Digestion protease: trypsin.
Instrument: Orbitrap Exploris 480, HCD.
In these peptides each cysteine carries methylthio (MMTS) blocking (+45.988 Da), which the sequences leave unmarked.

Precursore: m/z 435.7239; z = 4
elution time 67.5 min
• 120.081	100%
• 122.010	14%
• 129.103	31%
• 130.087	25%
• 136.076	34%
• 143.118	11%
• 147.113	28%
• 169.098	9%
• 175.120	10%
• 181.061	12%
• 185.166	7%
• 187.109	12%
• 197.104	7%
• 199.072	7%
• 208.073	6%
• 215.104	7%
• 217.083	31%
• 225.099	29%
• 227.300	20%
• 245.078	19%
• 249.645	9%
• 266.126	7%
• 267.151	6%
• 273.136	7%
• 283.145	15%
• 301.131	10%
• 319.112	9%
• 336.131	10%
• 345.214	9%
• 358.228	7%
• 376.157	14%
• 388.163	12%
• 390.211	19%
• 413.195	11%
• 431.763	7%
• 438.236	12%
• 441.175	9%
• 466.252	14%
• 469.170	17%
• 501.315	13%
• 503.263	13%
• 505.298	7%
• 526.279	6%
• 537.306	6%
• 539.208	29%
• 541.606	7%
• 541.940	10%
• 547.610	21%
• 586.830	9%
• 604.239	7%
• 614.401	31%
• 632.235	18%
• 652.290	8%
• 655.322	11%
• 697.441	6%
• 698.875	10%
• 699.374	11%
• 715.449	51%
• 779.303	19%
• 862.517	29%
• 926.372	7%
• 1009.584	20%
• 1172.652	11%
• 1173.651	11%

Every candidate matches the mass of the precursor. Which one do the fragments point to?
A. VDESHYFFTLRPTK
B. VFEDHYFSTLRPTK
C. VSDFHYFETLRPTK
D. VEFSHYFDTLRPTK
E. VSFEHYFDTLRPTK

It is A, VDESHYFFTLRPTK.

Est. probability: 99%
Peak identities: 120.081 (immonium F), 715.449 (y6), 136.076 (immonium Y), 217.083 (ES internal), 614.401 (y5), 129.103 (y1-H2O), 225.099 (SH internal), 862.517 (y7), 147.113 (y1), 130.087 (y1-NH3), 547.610 (y13+++), 1009.584 (y8), 245.078 (DE internal), 469.170 (DESH internal), 466.252 (y11+++), 501.315 (y4), 187.109 (a2), 388.163 (SHY internal), 1173.651 (y9 iso1), 1172.652 (y9), 699.374 (y11++ iso1), 698.875 (y11++), 301.131 (HY internal), 345.214 (y3), 586.830 (y9++), 197.104 (SH-CO internal), 215.104 (b2), 273.136 (HY-CO internal), 431.763 (y7++), 199.072 (ES-H2O internal), 505.298 (y8++), 358.228 (y6++), 697.441 (y6-H2O)